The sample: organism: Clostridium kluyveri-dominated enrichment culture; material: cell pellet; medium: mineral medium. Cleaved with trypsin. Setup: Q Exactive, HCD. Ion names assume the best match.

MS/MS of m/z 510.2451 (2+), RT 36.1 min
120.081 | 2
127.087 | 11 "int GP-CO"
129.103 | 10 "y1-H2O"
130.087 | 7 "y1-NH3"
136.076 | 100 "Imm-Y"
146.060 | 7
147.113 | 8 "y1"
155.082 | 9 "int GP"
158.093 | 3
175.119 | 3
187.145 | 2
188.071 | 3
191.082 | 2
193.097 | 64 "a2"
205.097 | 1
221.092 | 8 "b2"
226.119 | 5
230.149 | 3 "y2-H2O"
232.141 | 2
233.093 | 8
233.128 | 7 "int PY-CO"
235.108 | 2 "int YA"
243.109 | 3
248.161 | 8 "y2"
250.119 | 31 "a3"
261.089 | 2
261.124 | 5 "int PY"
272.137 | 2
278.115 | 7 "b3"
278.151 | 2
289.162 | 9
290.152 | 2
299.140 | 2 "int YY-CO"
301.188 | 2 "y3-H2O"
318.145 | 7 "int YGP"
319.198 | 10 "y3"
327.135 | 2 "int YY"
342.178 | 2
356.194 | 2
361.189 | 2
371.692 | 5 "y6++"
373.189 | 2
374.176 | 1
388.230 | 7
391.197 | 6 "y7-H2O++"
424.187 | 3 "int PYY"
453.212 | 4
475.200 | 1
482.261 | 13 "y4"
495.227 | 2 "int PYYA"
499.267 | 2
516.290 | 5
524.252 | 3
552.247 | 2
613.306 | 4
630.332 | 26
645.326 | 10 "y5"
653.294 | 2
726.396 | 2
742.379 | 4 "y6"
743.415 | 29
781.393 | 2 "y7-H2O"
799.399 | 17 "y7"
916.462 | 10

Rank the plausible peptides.
GYGPYYATK
Confidence: confident, 99%

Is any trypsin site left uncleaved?
Missed sites: 0.